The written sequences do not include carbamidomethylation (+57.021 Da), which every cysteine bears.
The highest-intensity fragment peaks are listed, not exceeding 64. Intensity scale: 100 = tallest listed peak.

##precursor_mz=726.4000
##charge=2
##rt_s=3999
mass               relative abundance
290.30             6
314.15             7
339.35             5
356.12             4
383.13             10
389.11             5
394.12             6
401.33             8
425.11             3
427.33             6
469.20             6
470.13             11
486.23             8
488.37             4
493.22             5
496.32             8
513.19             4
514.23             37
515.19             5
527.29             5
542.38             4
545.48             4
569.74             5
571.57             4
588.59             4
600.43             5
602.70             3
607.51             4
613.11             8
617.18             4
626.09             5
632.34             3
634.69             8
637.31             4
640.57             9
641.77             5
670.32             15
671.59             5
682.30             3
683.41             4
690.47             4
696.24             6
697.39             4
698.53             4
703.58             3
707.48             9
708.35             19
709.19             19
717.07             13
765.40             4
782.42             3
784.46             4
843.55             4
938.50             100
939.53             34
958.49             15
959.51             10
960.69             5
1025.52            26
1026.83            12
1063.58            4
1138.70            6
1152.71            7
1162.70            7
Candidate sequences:
1. ALELSPGNPALVDR (confidence 0.99)
Modifications: none; Elemental formula: C63H106N18O21; Monoisotopic mass: 1450.7780 Da; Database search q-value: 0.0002; Protein match: Tetratricopeptide repeat protein (MXAN_3438, Q1D6T8); Location: 1252-1265; Order not fixed by the main ion series: A1-E3, P6-G7, P9-L11, D13-R14
Peak assignments:
ion	m/z
b3	314.15
y3	389.11
b4	427.33
y9++	470.13
a5	486.23
b5-H2O	496.32
b5	514.23
b5 isotope	515.19
y6	670.32
b8-NH3	765.40
b8	782.42
y7	784.46
y9	938.50
y9 isotope	939.53
y10	1025.52
b11	1063.58
y11	1138.70
b12	1162.70

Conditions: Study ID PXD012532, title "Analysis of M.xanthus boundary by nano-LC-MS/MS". The biological source of the sample is Myxococcus xanthus DK 1622. Sample conditions: strain: DK1622; material: colony cells from interaction zone; medium: CTT agar (1.5%); pairing: wild type with wild type (non-boundary); genotype: wild type. Cleaved with trypsin. The instrument was LTQ Orbitrap Velos, and the fragmentation method was CID. Fragment masses are of low resolution, good to about 0.5 m/z.